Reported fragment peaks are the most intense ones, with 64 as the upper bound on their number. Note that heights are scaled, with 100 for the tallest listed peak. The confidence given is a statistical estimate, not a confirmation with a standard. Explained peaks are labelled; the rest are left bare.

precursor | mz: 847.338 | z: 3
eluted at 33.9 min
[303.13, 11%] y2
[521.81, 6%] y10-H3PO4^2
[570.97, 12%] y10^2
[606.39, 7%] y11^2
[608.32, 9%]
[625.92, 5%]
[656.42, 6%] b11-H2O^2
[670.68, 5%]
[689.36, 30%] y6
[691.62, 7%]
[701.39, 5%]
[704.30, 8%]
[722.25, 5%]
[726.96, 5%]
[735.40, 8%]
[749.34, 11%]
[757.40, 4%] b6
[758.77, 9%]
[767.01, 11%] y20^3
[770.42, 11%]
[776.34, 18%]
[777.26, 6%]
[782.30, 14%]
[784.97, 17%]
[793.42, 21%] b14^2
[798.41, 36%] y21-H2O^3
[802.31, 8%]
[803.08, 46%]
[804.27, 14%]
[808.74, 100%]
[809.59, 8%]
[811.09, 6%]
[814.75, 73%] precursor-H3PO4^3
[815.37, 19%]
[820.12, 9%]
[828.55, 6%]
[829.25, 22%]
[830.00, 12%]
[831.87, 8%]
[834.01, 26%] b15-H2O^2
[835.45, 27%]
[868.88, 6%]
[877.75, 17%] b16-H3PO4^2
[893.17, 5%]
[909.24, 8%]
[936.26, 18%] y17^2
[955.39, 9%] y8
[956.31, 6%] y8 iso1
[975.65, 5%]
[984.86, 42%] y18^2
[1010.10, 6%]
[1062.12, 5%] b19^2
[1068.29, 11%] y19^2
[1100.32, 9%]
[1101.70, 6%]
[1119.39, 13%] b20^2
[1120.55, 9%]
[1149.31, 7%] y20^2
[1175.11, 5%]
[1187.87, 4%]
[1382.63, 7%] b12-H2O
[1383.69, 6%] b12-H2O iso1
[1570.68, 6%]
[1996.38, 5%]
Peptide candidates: {"ELYS(+79.97)PSGERDDAGQVS(+79.97)PSSDQR": "90%"}
Modifications: phosphorylation on S4 and phosphorylation on S16; Theoretical neutral mass: 2538.9901 Da; Intensity explained: 43%; Cleavages seen: 11 of 21; Organism: Mus musculus; Precursor neutral mass: 2538.992 Da; Residues the ladder does not order: E1-L2, G7-D11, G13-Q14, V15-S16, P17-S19, Q21-R22

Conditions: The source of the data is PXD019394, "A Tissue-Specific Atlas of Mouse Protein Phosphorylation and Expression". The biological source of the sample is Mus musculus. The sample: run type: fraction series; material: testis; extract: phosphopeptides, SCX-IMAC enrichment; fraction: 4. The digestion used trypsin. MS/MS on LTQ Orbitrap, fragmentation by CID. Fragment tolerance: 0.5 m/z.